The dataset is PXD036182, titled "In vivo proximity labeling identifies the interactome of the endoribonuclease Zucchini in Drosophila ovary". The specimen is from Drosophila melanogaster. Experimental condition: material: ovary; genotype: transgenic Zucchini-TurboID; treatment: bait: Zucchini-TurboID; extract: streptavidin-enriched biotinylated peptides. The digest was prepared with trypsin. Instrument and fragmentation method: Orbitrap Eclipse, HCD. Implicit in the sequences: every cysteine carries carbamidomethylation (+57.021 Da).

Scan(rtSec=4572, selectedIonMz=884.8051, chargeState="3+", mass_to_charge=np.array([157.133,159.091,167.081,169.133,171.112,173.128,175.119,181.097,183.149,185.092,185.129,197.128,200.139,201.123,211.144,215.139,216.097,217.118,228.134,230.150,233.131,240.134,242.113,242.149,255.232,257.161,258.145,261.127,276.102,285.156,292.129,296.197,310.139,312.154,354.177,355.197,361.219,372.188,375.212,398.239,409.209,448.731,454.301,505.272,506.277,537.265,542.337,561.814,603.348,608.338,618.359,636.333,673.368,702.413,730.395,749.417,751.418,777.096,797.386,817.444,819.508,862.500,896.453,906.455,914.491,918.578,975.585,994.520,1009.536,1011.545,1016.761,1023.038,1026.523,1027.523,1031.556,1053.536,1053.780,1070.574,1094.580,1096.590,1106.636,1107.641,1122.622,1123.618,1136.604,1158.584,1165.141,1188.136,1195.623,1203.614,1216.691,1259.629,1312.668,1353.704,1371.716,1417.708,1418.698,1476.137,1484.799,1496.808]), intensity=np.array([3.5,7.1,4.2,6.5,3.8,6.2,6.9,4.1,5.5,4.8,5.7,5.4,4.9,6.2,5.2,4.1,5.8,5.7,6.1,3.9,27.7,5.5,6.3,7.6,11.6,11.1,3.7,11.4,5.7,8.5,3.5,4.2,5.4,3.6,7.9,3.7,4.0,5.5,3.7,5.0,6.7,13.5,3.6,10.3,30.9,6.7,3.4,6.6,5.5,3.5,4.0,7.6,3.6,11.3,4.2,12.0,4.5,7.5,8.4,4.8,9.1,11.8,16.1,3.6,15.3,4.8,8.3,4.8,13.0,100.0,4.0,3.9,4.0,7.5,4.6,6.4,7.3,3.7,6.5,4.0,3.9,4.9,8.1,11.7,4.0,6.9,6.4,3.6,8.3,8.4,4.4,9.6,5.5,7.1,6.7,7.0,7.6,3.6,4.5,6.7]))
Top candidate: M[+15.9949]LPPDVQVILLSATM[+15.9949]PPDVLEVSR
Confidence in the match: firm
Modifications: oxidation on M1 and oxidation on M15
Chemical formula: C117H198N28O37S2
Theoretical neutral mass: 2651.3914 Da
Matched intensity: 47%
Precursor neutral mass: 2651.393 Da
Order taken from the database: M1-L2, P3-Q7, S12-A13, L20-E21, V22-S23
Peaks accounted for:
175.119 y1
361.219 y3
603.348 y5
702.413 y6
817.444 y7
914.491 y8
1011.545 y9
506.277 y9(2+)
1158.584 y10
1259.629 y11
1417.708 y13
261.127 b2
797.386 b7
896.453 b8
1009.536 b9
1122.622 b10
994.520 y9-NH3
1094.580 y10-CH4SO
1195.623 y11-CH4SO
1312.668 y12-H2O
1353.704 y13-CH4SO
1188.136 y22-NH3(2+)
197.128 b2-CH4SO
233.131 a2
310.139 internal PPD
312.154 internal PDV
409.209 internal PPDV
454.301 internal QVIL
537.265 internal PPDVQ
636.333 internal PPDVQV